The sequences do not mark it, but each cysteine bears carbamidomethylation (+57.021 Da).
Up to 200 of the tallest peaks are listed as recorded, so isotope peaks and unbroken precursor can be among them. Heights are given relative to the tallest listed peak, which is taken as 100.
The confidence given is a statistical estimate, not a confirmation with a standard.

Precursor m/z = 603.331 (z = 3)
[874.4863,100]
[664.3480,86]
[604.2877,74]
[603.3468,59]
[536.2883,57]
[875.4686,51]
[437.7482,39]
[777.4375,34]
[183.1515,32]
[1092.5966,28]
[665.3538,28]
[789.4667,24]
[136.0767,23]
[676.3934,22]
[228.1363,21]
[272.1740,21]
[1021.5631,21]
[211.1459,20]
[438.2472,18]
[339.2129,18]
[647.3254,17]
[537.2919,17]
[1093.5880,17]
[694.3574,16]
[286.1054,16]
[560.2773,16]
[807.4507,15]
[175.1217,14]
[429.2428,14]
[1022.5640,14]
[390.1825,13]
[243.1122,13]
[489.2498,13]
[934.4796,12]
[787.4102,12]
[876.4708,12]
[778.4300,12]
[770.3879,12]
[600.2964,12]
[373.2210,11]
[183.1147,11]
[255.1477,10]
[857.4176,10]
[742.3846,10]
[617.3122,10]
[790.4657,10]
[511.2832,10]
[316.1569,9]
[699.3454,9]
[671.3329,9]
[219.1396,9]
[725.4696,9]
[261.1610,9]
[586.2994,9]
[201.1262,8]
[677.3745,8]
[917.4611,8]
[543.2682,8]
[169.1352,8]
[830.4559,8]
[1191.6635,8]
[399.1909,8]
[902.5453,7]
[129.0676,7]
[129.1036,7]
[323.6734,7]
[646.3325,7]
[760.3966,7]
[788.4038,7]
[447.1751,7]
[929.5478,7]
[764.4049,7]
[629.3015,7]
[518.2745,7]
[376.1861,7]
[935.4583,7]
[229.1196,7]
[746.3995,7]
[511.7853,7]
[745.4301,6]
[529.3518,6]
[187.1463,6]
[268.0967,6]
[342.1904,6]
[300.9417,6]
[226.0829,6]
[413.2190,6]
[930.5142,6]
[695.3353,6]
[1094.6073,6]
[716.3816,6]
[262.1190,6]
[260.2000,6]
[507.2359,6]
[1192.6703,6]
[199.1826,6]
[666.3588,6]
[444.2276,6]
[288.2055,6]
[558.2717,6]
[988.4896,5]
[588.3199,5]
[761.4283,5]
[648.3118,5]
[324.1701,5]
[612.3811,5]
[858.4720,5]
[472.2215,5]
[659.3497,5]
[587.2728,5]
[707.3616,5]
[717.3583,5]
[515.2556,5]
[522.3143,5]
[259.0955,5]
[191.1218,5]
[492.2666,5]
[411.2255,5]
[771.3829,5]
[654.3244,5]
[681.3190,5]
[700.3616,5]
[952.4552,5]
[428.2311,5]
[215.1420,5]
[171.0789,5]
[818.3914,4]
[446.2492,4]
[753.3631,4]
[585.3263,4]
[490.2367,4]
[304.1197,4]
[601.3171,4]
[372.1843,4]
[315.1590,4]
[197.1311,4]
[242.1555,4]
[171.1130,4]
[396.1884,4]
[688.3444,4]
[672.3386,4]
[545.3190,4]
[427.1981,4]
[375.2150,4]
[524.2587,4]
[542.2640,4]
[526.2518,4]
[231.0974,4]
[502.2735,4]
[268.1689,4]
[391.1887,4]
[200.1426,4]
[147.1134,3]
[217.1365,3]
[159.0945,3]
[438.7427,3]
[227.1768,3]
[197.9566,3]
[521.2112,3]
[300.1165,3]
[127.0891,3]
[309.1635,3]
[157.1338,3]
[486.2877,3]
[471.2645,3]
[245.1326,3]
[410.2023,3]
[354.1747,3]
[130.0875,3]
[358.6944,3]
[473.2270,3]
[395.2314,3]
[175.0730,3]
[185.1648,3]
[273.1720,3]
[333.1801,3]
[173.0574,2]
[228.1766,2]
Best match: GAVFNQVAFPLQYTPR
Confidence: confident, 99%
Modifications: none
Elemental formula: C85H126N22O22
Backbone bonds with an ion: 13 of 15
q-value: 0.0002
Source protein: Splicing factor 3B subunit 3 (SF3B3, Q15393)
Organism: Homo sapiens
Peptide ends: one end was not made by the enzyme
Stretches of unproven order: G1-A2, F4-N5
Fragment annotation: 129.0676 (b2+), 136.0767 (imm. Y), 171.1130 (int(AV)), 175.1217 (y1+), 183.1515 (int(PL-CO)), 200.1426 (a3+), 211.1459 (int(PL)), 217.1365 (int(FP-CO)), 228.1363 (b3+), 243.1122 (int(NQ)), 245.1326 (int(FP)), 255.1477 (y2-NH3+), 262.1190 (int(FN)), 272.1740 (y2+), 323.6734 (y5-H2O++), 373.2210 (y3+), 390.1825 (int(FNQ)), 391.1887 (int(FNQ) isotope), 413.2190 (int(NQVA)), 437.7482 (y7++), 438.2472 (y7++ isotope), 472.2215 (b5-NH3+), 473.2270 (b5-NH3+ isotope), 489.2498 (b5+), 490.2367 (int(QYTP)), 502.2735 (y8-H2O++), 511.2832 (y8++), 511.7853 (y8++ isotope), 518.2745 (y4-H2O+), 536.2883 (y4+), 537.2919 (y4+ isotope), 617.3122 (b6+), 646.3325 (y5-H2O+), 647.3254 (y5-NH3+), 664.3480 (y5+), 665.3538 (y5+ isotope), 666.3588 (y5+ 2nd isotope), 699.3454 (b7-NH3+), 716.3816 (b7+), 760.3966 (y6-NH3+), 770.3879 (b8-NH3+), 777.4375 (y6+), 787.4102 (b8+), 874.4863 (y7+), 917.4611 (b9-NH3+), 934.4796 (b9+), 1021.5631 (y8+), 1022.5640 (y8+ isotope), 1092.5966 (y9+), 1191.6635 (y10+), 1192.6703 (y10+ isotope)

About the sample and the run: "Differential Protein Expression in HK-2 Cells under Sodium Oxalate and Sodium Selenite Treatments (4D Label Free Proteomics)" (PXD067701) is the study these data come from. Species sampled: Homo sapiens. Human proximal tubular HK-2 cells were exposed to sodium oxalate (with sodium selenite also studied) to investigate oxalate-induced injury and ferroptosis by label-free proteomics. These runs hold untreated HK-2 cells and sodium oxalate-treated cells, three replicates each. Sample conditions: strain: HK-2; material: cells. Protein cleavage by trypsin. Instrument used: Q Exactive. Fragmentation used: HCD.